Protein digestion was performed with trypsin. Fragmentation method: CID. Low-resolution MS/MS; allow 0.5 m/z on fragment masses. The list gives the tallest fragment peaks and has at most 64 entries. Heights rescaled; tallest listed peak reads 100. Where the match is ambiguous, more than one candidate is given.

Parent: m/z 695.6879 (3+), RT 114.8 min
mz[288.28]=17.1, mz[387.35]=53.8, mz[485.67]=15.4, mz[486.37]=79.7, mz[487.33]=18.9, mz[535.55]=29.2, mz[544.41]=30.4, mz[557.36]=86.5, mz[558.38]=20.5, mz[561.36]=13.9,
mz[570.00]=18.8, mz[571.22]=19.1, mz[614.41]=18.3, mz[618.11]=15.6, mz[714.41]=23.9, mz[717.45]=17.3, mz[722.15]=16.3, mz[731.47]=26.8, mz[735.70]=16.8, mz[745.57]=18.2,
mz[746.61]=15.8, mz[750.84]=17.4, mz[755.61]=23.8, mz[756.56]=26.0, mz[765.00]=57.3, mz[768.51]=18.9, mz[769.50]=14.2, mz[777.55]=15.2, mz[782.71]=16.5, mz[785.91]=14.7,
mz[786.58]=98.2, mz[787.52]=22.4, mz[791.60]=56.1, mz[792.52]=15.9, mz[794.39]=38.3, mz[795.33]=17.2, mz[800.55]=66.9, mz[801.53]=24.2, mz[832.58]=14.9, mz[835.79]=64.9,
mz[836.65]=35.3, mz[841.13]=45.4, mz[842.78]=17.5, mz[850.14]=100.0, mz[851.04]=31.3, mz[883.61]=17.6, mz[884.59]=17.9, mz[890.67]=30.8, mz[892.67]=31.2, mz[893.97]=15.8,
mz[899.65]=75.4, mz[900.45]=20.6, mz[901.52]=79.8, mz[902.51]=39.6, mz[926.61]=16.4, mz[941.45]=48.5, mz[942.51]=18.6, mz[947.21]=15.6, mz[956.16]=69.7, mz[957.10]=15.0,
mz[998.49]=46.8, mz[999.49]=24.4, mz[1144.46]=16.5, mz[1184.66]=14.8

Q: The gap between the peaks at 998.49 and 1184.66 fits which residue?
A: They sit 186.17 apart, and that matches tryptophan (W) (residue mass 186.08).

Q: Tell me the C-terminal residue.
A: Arginine, symbol R.

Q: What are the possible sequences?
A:
#1 AHAQGLSEFGWDQTAVVIR | near certain

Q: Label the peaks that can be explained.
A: {"y2+": 288.28, "y3+": 387.35, "y4+": 486.37, "y4+ 13C": 487.33, "y9++": 544.41, "y5+": 557.36, "y5+ 13C": 558.38, "b13++": 714.41, "y13-H2O++": 745.57, "b14++": 765.00, "y7-H2O+": 768.51, "y7+": 786.58, "y7+ 13C": 787.52, "b8+": 794.39, "b8+ 13C": 795.33, "b15++": 800.55, "b16++": 850.14, "b17++": 899.65, "y8+": 901.52, "y8+ 13C": 902.51, "b9+": 941.45, "b9+ 13C": 942.51, "b18-H2O++": 947.21, "b18++": 956.16, "b10+": 998.49, "b10+ 13C": 999.49, "b11+": 1184.66}

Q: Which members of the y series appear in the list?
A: y2, y3, y4, y5, y7, y8 and y9.